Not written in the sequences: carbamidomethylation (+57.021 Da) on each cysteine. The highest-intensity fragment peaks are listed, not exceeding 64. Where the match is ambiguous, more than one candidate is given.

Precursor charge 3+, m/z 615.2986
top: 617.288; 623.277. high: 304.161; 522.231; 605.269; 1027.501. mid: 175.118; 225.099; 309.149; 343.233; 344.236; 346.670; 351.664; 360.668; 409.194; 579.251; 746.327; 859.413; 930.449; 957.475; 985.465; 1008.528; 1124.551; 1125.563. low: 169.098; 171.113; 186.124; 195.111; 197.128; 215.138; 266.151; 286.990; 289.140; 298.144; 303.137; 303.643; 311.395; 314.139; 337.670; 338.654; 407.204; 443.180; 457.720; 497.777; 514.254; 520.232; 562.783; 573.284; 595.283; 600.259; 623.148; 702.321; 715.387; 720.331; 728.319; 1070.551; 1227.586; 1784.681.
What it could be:
1. RSYDTPPPALEPTDER (99%)
Formula: C79H122N22O29 | Theoretical neutral mass: 1842.8748 Da | Explained intensity: 81% | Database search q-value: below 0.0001 | Species: Cupriavidus metallidurans | Residues the ladder does not order: R1-Y3, T13-D14
Fragment annotation:
y1: 175.118
y2: 304.161
y4: 520.232
y5: 617.288
y5++: 309.149
y6: 746.327
y7: 859.413
y8: 930.449
y9: 1027.501
y9++: 514.254
y10: 1124.551
y10++: 562.783
b3: 407.204
b4: 522.231
b5: 623.277
b6: 720.331
b6++: 360.668
b7++: 409.194
b8++: 457.720
b9: 985.465
b11: 1227.586
y5-NH3: 600.259
y6-H2O: 728.319
b5-H2O: 605.269
b5-H2O++: 303.137
b6-H2O: 702.321
b6-H2O++: 351.664
a5: 595.283
a9: 957.475
internal PA: 169.098
internal PP: 195.111
internal PPA: 266.151
y10 isotope: 1125.563

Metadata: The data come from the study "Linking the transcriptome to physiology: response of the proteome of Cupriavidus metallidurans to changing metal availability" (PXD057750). Organism of origin: Cupriavidus metallidurans CH34. Conditions of this sample: medium: Tris-buffered mineral salt medium with sodium gluconate. enzyme=trypsin. Spectra were acquired by HCD fragmentation; the instrument was Orbitrap Exploris 480.